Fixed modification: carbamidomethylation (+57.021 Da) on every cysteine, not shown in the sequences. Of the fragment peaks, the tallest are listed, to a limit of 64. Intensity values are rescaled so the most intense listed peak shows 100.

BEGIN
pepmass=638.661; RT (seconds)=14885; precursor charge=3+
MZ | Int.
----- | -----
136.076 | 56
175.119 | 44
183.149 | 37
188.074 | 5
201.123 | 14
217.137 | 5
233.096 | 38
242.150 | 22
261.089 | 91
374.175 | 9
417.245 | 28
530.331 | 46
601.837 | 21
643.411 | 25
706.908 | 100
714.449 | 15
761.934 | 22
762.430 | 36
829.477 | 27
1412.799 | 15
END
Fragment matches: y1 (175.12) | y3 (417.25) | y4 (530.33) | y5 (643.41) | y6 (714.45) | y7 (829.48) | Imm-Y (136.08)
Interpretation: FGMLTDLGSYDALLLER 0.90
Formula: C86H136N20O27S; Intensity explained: 37%; Bond coverage: 6 of 16; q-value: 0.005; Protein: Metallo-beta-lactamase family protein (PP_1239, Q88NH0); Position in protein: 133-149; Neutral mass: 1912.961 Da; Order not fixed by the main ion series: F1-Y10, L15-E16

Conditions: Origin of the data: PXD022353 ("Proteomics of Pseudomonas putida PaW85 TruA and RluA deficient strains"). The analysed material came from Pseudomonas putida KT2440. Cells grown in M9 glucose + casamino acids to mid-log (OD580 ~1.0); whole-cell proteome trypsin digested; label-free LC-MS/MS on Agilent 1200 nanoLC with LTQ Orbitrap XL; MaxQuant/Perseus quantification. Conditions of this sample: strain: PaW85 (KT2440 isogenic); material: whole cells; genotype: rluA deletion; medium: M9 glucose + casamino acids; time: mid-log phase. Digestion was done with trypsin. Acquisition instrument: LTQ Orbitrap XL.